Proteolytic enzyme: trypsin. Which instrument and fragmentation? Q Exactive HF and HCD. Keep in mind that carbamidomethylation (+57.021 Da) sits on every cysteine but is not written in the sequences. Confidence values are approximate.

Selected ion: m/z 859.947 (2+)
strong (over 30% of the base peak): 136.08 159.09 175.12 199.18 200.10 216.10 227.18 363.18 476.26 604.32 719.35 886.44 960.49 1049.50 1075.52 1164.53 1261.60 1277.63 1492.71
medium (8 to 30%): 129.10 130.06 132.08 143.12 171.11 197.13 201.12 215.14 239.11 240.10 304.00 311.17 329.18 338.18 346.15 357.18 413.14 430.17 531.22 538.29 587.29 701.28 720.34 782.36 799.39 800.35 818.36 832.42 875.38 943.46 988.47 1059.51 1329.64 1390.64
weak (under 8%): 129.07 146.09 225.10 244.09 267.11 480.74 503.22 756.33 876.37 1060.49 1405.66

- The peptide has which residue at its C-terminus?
  Tyrosine, Y.

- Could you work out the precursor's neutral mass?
  The neutral mass is 1717.879 Da, from (m/z − 1.00728) × 2.

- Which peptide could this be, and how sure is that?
  IISQLDYSNFSIRY
Conf.: 99%
Other contenders: n/a

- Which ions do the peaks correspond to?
  338.18 [y2]; 538.29 [y4]; 799.39 [y6]; 886.44 [y7]; 1049.50 [y8]; 1164.53 [y9]; 1277.63 [y10]; 1405.66 [y11]; 1492.71 [y12]; 227.18 [b2]; 199.18 [a2]; 311.17 [int(ISQ-H2O)]; 329.18 [int(ISQ)]; 357.18 [int(QLD)]; 136.08 [Imm-Y]
Probable co-eluting peptide: YTEHSTVGLAQQWDQLDQLGMR, charge 3, m/z 859.41; its peaks: 175.12 [y1]; 363.18 [y3]; 476.26 [y4]; 531.22 [b4]; 604.32 [y5]; 719.35 [y6]; 875.38 [b8]; 960.49 [y8]; 988.47 [b9]; 1059.51 [b10]; 1075.52 [y9]; 1261.60 [y10]